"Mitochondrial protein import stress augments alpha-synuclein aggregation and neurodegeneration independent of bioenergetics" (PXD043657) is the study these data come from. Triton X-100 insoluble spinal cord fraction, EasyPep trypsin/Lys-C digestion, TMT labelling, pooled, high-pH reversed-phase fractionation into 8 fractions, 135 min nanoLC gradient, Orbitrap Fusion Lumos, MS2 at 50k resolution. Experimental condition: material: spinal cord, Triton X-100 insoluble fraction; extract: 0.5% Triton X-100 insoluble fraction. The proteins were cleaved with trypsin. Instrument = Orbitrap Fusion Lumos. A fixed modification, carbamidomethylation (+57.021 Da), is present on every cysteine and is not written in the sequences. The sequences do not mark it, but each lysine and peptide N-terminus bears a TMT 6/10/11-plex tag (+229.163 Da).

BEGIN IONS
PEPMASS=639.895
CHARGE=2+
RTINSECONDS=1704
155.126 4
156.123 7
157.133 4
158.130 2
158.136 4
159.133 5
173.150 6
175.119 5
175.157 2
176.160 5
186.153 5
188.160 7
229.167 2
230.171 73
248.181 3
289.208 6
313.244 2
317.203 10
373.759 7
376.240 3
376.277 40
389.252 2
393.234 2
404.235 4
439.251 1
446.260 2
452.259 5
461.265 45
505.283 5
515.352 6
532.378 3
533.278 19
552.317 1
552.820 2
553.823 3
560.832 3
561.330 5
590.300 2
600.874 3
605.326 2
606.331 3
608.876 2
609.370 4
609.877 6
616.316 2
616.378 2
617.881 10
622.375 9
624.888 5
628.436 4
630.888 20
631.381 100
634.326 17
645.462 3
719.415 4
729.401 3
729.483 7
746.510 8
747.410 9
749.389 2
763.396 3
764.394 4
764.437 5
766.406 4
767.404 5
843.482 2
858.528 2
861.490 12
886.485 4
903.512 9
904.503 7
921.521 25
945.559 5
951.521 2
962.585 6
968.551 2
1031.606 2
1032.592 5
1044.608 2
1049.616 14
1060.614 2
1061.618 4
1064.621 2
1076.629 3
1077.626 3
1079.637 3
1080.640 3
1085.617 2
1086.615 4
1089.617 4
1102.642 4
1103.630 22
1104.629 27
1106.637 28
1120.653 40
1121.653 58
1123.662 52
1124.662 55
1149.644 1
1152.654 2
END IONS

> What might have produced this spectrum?
SSETLRK (confident)

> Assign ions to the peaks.
230.17,whole tag
289.21,a1+
317.20,b1+
373.76,y4++
376.24,a2+
376.28,y1+
404.24,b2+
452.26,b6++
505.28,a3+
515.35,y2-NH3+
532.38,y2+
533.28,b3+
606.33,a4+
616.32,b4-H2O+
628.44,y3-NH3+
630.89,precursor-H2O++
631.38,precursor-NH3++
634.33,b4+
645.46,y3+
719.42,a5+
729.40,b5-H2O+
729.48,y4-NH3+
746.51,y4+
747.41,b5+
858.53,y5-NH3+
886.49,b6-NH3+
903.51,b6+
945.56,y6-NH3+
962.59,y6+